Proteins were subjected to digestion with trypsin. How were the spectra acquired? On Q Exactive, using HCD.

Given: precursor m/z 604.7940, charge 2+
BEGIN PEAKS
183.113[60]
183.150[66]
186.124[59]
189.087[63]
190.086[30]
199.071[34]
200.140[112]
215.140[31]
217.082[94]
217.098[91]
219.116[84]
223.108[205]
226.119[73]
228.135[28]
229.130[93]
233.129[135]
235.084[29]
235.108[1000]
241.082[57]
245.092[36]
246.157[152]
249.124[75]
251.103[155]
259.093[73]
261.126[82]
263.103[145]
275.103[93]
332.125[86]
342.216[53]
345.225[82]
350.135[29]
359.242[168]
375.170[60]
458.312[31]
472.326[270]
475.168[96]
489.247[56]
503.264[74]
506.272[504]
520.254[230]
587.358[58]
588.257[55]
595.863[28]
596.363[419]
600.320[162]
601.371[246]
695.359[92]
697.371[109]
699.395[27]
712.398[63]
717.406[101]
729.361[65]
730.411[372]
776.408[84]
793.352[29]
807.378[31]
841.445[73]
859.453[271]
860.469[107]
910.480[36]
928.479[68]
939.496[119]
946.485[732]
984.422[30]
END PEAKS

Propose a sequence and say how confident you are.
DFSEEEIIAR 99%

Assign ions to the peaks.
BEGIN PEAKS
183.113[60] ?
183.150[66] ?
186.124[59] ?
189.087[63] internal-SE-CO
190.086[30] ?
199.071[34] internal-SE-H2O
200.140[112] ?
215.140[31] ?
217.082[94] internal-SE
217.098[91] ?
219.116[84] ?
223.108[205] ?
226.119[73] ?
228.135[28] ?
229.130[93] y2-NH3
233.129[135] ?
235.084[29] ?
235.108[1000] a2
241.082[57] internal-EE-H2O
245.092[36] b2-H2O
246.157[152] y2
249.124[75] ?
251.103[155] ?
259.093[73] internal-EE
261.126[82] ?
263.103[145] b2
275.103[93] ?
332.125[86] b3-H2O
342.216[53] y3-NH3
345.225[82] ?
350.135[29] b3
359.242[168] y3
375.170[60] ?
458.312[31] ?
472.326[270] y4
475.168[96] internal-SEEE
489.247[56] ?
503.264[74] ?
506.272[504] ?
520.254[230] ?
587.358[58] ?
588.257[55] ?
595.863[28] ?
596.363[419] ?
600.320[162] ?
601.371[246] y5
695.359[92] ?
697.371[109] ?
699.395[27] ?
712.398[63] y6-H2O
717.406[101] ?
729.361[65] ?
730.411[372] y6
776.408[84] ?
793.352[29] ?
807.378[31] ?
841.445[73] y7-H2O
859.453[271] y7
860.469[107] ?
910.480[36] ?
928.479[68] y8-H2O
939.496[119] ?
946.485[732] y8
984.422[30] ?
END PEAKS

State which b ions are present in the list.
b2 and b3.

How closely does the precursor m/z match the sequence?
With a calculated m/z of 604.7933, the error comes to +1.1 ppm.